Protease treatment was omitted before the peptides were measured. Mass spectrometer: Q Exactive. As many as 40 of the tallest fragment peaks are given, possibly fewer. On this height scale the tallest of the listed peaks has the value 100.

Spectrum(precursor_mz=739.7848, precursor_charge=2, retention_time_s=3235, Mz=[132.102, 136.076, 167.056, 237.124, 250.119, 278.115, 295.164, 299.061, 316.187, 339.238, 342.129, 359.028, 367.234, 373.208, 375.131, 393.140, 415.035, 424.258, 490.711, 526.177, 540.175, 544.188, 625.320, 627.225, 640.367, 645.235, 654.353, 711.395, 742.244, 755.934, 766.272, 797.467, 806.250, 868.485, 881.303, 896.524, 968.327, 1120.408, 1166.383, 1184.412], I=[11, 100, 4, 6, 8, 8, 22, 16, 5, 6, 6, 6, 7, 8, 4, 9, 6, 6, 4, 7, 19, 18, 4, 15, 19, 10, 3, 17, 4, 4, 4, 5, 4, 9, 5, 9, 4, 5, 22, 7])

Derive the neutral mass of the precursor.
Subtract 1.00728 from the m/z and multiply the result by 2: 1477.555 Da.

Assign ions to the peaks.
* 132.102 = y1 +L
* 295.164 = y2 +Y
* 278.115 = b2 +NY
* 393.140 = b3 +D
* 540.175 = b4 +M[Oxidation]
* 766.272 = b6 +PE
* 881.303 = b7 +D
* 968.327 = b8 +S
* 1184.412 = b10 +DT
* 375.131 = b3-H2O
* 1120.408 = b10-CH4SO
* 1166.383 = b10-H2O
* 250.119 = a2
* 342.129 = internal PED
* 544.188 = internal PEDSD
* 645.235 = internal PEDSDT
* 136.076 = Y immonium

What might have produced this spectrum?
NYDM[Oxidation]PEDSDTYL (99%)

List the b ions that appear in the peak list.
b2, b3, b4, b6, b7, b8 and b10.

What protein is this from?
ATP-dependent RNA helicase DDX39A (DDX39A, O00148), residues 360 to 371; the same sequence is also encoded elsewhere (other genes: 1).

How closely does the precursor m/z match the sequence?
Theoretical m/z = 739.7850, thus error = -0.3 ppm.

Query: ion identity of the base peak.
m/z 136.076 represents Y immonium, namely the immonium ion of tyrosine.